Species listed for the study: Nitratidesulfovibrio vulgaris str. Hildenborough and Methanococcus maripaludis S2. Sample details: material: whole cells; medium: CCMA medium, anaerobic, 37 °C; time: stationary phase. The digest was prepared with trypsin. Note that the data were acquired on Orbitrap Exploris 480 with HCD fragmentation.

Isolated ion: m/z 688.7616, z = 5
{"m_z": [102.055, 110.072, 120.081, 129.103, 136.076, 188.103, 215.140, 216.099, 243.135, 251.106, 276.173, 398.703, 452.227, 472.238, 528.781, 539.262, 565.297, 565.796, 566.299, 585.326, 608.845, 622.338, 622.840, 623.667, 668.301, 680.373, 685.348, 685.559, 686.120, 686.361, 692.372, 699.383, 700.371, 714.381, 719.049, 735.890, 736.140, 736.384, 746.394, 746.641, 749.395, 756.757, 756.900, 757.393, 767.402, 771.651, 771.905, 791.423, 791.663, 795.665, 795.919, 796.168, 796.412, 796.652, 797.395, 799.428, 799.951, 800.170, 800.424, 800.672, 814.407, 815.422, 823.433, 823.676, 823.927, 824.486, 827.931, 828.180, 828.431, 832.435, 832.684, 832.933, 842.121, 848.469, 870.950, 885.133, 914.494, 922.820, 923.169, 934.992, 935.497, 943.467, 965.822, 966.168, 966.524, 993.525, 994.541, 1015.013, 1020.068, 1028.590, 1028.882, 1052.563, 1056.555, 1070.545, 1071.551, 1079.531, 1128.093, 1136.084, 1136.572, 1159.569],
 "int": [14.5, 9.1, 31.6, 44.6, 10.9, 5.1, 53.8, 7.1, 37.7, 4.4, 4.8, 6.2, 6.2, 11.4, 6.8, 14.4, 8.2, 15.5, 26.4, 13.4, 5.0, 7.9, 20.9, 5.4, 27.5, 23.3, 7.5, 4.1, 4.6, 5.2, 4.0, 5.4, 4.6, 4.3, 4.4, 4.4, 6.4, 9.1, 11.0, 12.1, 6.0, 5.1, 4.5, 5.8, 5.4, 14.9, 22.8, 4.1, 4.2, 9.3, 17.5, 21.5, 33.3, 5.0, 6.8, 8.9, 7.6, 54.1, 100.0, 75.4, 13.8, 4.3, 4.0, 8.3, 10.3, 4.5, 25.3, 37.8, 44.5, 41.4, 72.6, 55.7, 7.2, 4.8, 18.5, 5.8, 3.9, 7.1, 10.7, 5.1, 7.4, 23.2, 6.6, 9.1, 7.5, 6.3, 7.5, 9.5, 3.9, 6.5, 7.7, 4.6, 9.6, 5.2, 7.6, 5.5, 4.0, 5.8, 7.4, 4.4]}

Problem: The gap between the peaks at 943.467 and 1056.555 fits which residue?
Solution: Between the peaks lies a gap of 113.088, matching leucine or isoleucine (L/I), for which the residue mass is 113.084.

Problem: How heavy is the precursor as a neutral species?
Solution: First m/z − 1.00728, then × 5: 3438.772 Da.

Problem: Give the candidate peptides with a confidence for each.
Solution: IENTSELEKELDGLKIDDVEIIFKESGGYR
Probability: 99%
Alternative assignments: nothing close

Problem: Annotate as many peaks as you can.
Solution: 452.227 [y4], 539.262 [y5], 668.301 [y6], 398.703 [y7 2+], 943.467 [y8], 472.238 [y8 2+], 1056.555 [y9], 528.781 [y9 2+], 585.326 [y10 2+], 699.383 [y12 2+], 756.900 [y13 2+], 814.407 [y14 2+], 870.950 [y15 2+], 934.992 [y16 2+], 623.667 [y16 3+], 680.373 [y18 3+], 799.428 [y21 3+], 842.121 [y22 3+], 885.133 [y23 3+], 922.820 [y24 3+], 243.135 [b2], 1071.551 [b19 2+], 1136.084 [b20 2+], 215.140 [a2], 685.348 [precursor-NH3 5+], 102.055 [imm(E)], 120.081 [imm(F)], 136.076 [imm(Y)], 935.497 [y16 2+ isotope]